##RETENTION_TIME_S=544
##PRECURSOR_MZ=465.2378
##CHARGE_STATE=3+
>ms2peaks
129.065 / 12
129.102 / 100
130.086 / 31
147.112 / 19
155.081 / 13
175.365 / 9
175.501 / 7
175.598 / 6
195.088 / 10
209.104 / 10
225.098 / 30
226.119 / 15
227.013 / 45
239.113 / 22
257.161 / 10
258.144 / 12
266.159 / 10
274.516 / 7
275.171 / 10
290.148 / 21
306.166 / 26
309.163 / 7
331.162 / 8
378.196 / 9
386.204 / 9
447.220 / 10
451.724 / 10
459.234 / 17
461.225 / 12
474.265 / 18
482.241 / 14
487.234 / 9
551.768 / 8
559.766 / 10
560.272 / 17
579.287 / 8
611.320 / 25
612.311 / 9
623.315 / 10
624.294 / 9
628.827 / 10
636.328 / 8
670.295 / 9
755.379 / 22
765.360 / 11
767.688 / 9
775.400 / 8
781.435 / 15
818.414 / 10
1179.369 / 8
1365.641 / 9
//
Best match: HSMKEGIHAQQK
Posterior probability: 0.99
Modified residues: none
Formula: C58H96N20O18S
Theoretical neutral mass: 1392.6932 Da
Intensity explained: 49%
Backbone bonds with an ion: 8 of 11
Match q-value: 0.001
From protein: Alpha-S1-casein (CSN1S1, P02662)
Location: 136-147
Protein's organism: Bos taurus
Observed mass: 1392.692 Da
Termini: one end was not made by the enzyme
Fragment ions:
129.10,y1-H2O
130.09,y1-NH3
147.11,y1
225.10,b2
257.16,y2-H2O
258.14,y2-NH3
275.17,y2
306.17,y5++
386.20,y3-NH3
459.23,parent-H2O+++
474.27,y4
487.23,b9-H2O++
560.27,b10++
611.32,y5
624.29,b11++
628.83,y11++
670.30,b6
781.44,y7

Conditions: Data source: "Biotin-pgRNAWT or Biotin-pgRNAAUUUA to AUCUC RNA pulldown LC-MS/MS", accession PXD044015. Sample source (organism): Homo sapiens. Protease used: trypsin. Instrument = Orbitrap Exploris 480; fragmentation = HCD.